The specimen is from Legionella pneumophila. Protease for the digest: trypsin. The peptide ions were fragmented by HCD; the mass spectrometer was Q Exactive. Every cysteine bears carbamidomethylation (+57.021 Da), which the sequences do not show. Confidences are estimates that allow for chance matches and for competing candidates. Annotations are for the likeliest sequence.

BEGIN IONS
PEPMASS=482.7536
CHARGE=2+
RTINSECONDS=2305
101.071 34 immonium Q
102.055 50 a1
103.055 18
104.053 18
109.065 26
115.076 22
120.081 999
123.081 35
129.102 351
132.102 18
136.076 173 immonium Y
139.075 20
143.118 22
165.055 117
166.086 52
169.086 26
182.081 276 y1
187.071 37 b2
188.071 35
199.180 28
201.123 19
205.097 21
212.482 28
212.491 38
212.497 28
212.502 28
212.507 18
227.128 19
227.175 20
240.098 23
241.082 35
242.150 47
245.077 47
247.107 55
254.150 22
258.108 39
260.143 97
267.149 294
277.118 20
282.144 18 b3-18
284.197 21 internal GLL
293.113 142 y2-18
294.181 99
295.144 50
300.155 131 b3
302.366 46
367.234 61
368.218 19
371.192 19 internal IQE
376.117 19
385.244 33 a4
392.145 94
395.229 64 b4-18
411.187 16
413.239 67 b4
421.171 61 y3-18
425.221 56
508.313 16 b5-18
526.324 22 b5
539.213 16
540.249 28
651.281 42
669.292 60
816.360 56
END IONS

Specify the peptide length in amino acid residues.
Its length is 8 residues.

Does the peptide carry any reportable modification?
Nope.

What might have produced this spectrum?
1) EGLLIQEY, probability 98%

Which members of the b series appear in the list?
b2, b3, b4 and b5.

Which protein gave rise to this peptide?
Penicillin-binding protein 1A (mrcA, A0A378K646), residues 58 to 65 (other genes whose proteins hold it: 5).

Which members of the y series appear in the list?
y1.

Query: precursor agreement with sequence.
The mass error is +1.4 ppm, as the calculated m/z is 482.7529.